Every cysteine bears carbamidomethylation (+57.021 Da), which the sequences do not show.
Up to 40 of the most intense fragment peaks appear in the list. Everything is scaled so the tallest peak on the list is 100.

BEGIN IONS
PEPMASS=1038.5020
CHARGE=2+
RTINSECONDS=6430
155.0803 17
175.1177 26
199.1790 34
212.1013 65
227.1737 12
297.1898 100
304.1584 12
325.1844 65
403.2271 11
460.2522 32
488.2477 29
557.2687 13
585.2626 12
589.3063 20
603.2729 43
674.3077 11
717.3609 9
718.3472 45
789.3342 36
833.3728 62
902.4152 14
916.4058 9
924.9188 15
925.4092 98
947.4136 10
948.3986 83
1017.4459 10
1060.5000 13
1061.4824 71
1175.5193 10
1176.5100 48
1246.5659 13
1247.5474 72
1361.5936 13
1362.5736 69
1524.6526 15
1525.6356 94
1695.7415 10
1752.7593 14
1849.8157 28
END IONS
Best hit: IIPGGIYDADLN(deam)DEWVQ(deam)R
How sure: very strong
PTMs: deamidation on N12 and deamidation on Q17; Chemical formula: C93H138N22O32; Calculated monoisotopic mass: 2074.9848 Da; Error: +2.3 ppm; Intensity explained: 76%; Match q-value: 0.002; Source protein: Cystatin-S (CST4, P01036); Protein's organism: Homo sapiens; Measured neutral mass: 2074.989 Da
Annotation: PG internal = 155.08, y1 = 175.12, a2 = 199.18, PGG internal = 212.10, b2 = 227.17, y2 = 304.16, IPGG internal = 325.18, y3 = 403.23, PGGIY internal = 488.25, y4 = 589.31, PGGIYD internal = 603.27, y5 = 718.35, y6 = 833.37, y16-H2O^2 = 916.41, y16^2 = 925.41, y7 = 948.40, y8 = 1061.48, y9 = 1176.51, y10 = 1247.55, y11 = 1362.57, y12 = 1525.64, y14 = 1695.74, y15 = 1752.76, y16 = 1849.82

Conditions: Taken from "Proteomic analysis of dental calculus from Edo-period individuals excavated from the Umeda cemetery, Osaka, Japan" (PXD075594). The origin of the sample is Homo sapiens. Experimental condition: material: dental calculus (archaeological). Protease: trypsin. MS2 spectra: HCD, acquired on Q Exactive Plus.